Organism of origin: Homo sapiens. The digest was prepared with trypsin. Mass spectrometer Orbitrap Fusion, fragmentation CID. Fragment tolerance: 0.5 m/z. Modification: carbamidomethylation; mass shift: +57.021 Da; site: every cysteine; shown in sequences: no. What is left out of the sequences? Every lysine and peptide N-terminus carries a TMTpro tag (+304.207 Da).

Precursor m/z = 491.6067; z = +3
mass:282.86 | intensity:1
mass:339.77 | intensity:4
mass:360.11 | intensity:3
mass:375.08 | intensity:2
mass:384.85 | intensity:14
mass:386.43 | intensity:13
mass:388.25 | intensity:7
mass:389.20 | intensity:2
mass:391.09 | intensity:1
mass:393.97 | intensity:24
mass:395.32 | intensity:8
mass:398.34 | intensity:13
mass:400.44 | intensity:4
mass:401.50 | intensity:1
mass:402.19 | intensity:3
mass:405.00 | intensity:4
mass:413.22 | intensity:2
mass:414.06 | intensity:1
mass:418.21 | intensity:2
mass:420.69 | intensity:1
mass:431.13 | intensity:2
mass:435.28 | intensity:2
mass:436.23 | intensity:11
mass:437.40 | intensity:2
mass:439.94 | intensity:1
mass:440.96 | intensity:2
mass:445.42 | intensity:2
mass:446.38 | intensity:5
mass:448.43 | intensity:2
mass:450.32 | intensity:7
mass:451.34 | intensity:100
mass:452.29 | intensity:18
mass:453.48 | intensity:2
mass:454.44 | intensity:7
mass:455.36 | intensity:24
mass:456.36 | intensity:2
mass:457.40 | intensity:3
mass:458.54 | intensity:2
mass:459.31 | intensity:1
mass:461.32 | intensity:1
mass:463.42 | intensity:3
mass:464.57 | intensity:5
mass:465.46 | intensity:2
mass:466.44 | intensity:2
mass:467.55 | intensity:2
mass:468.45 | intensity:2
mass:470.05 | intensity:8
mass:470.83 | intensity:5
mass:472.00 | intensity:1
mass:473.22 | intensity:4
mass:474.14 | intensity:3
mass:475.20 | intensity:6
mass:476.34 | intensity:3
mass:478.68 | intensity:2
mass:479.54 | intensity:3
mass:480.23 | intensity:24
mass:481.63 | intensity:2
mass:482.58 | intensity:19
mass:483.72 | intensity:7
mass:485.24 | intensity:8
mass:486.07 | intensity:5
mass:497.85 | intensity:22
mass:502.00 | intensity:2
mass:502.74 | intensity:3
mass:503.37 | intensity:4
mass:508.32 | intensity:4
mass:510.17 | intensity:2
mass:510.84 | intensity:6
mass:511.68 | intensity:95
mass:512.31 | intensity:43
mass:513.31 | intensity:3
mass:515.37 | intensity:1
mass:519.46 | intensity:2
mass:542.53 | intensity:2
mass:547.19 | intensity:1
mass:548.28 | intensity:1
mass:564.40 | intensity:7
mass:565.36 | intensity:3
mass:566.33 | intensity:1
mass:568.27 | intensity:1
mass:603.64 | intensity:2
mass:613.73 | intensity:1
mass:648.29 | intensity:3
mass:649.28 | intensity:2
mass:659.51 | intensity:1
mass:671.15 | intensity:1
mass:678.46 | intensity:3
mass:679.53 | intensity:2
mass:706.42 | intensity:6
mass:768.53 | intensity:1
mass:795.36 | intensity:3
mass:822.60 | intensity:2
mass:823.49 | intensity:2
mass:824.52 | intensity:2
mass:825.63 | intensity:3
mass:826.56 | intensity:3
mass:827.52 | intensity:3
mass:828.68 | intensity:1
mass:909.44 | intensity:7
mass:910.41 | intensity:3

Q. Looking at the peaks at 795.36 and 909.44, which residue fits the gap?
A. The residue mass of asparagine (N) is 114.04, which matches the gap of 114.08.

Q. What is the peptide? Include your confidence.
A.
#1 MPDM[Oxidation]NIK (0.98)

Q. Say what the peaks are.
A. [(398.34, "b4^2"), (436.23, "b1"), (437.40, "b1+i"), (451.34, "y1"), (452.29, "y1+i"), (455.36, "b5^2"), (511.68, "b6^2"), (564.40, "y2"), (648.29, "b3"), (678.46, "y3"), (795.36, "b4"), (825.63, "y4"), (909.44, "b5"), (910.41, "b5+i")]

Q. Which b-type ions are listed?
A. b1, b3, b4, b5 and b6.

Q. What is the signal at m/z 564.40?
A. The ion y2 gives the peak at m/z 564.40; it corresponds to the last 2 residues (IK), charge 1+.

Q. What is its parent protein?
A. Neuroblast differentiation-associated protein AHNAK (AHNAK, Q09666), residues 3533 to 3539.